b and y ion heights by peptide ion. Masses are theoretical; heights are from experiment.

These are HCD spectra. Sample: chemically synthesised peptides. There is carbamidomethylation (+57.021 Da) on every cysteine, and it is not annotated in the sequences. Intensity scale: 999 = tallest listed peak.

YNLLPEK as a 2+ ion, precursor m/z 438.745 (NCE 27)
(147.113) 85 = y1
(276.155) 46 = y2
(278.114) 387 = b2
(300.192) 3 = y5++
(357.213) 4 = y6++
(373.208) 999 = y3
(391.198) 124 = b3
(486.292) 236 = y4
(504.282) 10 = b4
(599.376) 311 = y5
(601.334) 1 = b5
(713.419) 262 = y6

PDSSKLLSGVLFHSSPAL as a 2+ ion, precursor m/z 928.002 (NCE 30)
(132.102) 36 = y1
(203.139) 88 = y2
(213.087) 266 = b2
(300.119) 247 = b3
(300.192) 999 = y3
(387.151) 186 = b4
(387.224) 226 = y4
(474.256) 79 = y5
(515.246) 554 = b5
(611.315) 579 = y6
(628.330) 582 = b6
(691.377) 306 = b13++
(734.893) 349 = b14++
(741.414) 546 = b7
(758.383) 300 = y7
(778.409) 466 = b15++
(821.962) 239 = y16++
(828.446) 301 = b8
(862.454) 498 = b17++
(871.467) 543 = y8
(984.536) 323 = b10
(1027.557) 375 = y10
(1097.620) 185 = b11
(1114.589) 631 = y11
(1227.673) 551 = y12
(1244.688) 268 = b12
(1340.757) 317 = y13
(1381.747) 188 = b13
(1555.812) 230 = b15

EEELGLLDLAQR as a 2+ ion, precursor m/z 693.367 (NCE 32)
(175.119) 244 = y1
(259.092) 199 = b2
(303.178) 43 = y2
(374.215) 139 = y3
(388.135) 220 = b3
(487.299) 263 = y4
(602.326) 389 = y5
(715.410) 607 = y6
(828.494) 191 = y7
(885.515) 999 = y8
(998.599) 288 = y9
(1012.520) 42 = b9
(1127.642) 133 = y10

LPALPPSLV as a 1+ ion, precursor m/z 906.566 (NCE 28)
(211.144) 16 = b2
(231.170) 1 = y2
(282.181) 81 = b3
(318.202) 1 = y3
(395.265) 31 = b4
(415.255) 27 = y4
(492.318) 34 = b5
(512.308) 999 = y5
(589.371) 4 = b6
(625.392) 41 = y6
(676.403) 19 = b7
(696.429) 2 = y7
(789.487) 43 = b8
(793.482) 18 = y8